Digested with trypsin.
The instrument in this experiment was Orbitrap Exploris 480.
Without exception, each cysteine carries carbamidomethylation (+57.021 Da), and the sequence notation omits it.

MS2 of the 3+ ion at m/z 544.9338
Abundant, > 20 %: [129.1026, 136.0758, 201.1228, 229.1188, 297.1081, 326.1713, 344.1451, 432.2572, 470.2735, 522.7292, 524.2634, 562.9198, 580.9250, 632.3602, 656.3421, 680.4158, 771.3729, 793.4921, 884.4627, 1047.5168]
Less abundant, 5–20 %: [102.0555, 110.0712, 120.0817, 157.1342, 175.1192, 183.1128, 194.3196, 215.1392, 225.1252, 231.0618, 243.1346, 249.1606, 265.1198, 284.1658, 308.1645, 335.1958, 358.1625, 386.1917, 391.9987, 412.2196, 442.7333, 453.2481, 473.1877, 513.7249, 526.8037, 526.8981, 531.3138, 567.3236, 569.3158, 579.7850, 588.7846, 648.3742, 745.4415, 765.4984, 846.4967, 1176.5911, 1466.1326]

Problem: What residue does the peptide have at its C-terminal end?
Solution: That is arginine (R).

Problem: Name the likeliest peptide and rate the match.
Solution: LDDLEYIDSHGISR - very strong

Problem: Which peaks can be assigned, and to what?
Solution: 102.0555 imm(E), 110.0712 imm(H), 136.0758 imm(Y), 175.1192 y1, 201.1228 a2, 215.1392 int(LE-CO), 225.1252 int(LE-H2O), 229.1188 b2, 231.0618 int(DD), 243.1346 int(LE), 344.1451 b3, 358.1625 int(DLE), 386.1917 y7++, 432.2572 y4, 442.7333 y8++, 473.1877 int(DDLE), 524.2634 y9++, 569.3158 y5, 579.7850 y10-H2O++, 588.7846 y10++, 656.3421 y6, 771.3729 y7, 884.4627 y8, 1047.5168 y9

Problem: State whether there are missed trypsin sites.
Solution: None were missed.

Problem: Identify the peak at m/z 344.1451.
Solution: For m/z 344.1451, the assignment is b3: the first 3 residues (LDD), charge 1+.